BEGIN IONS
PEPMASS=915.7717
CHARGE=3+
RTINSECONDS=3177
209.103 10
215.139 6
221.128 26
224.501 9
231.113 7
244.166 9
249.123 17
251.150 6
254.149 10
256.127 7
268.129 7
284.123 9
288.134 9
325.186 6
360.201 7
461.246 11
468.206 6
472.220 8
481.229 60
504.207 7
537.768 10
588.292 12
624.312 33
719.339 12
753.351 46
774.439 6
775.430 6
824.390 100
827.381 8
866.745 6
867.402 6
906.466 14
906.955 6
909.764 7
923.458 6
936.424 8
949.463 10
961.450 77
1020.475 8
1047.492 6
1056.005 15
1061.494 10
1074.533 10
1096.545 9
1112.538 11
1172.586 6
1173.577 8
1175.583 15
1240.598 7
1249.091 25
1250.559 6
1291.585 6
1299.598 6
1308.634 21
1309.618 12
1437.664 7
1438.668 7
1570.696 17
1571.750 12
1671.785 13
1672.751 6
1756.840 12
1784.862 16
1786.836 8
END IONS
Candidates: {"FTGSEIASRFPDFDTIHAEYTGQR": "confident, 99%"}
Formula: C122H177N33O40; Theoretical neutral mass: 2744.2831 Da; Precursor error: +3.7 ppm; Matched intensity: 79%; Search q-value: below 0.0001; Residues the ladder does not order: G3-E5, S8-R9, P11-D12, F13-D14, G22-R24
Identified fragments:
824.390  y7
961.450  y8
481.229  y8(2+)
753.351  y6
624.312  y5
221.128  a2
1249.091  y22(2+)
1308.634  b12
1570.696  b14
249.123  b2
1784.862  b16
1056.005  y18(2+)
1175.583  y10
1671.785  b15
719.339  y12(2+)
588.292  y10(2+)
461.246  y4
1112.538  y19(2+)
949.463  b9
209.103  internal-HA
1061.494  b19(2+)
1074.533  y9
537.768  y9(2+)
1096.545  b10
288.134  b3-18
472.220  y8-18(2+)
1020.475  y17(2+)
827.381  b15-18(2+)
1240.598  y22-17(2+)
504.207  b5-18
909.764  precursor-18(3+)
360.201  y3
231.113  b2-18
1438.668  b13-17
1437.664  y12
866.745  y23(3+)
1047.492  y18-17(2+)
1299.598  y23(2+)
1291.585  b12-17
215.139  internal-TI
251.150  internal-IH

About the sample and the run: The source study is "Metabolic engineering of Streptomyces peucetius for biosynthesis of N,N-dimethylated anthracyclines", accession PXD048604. Organism: Streptomyces peucetius subsp. caesius. Enzyme: trypsin. Acquired on Q Exactive HF with HCD.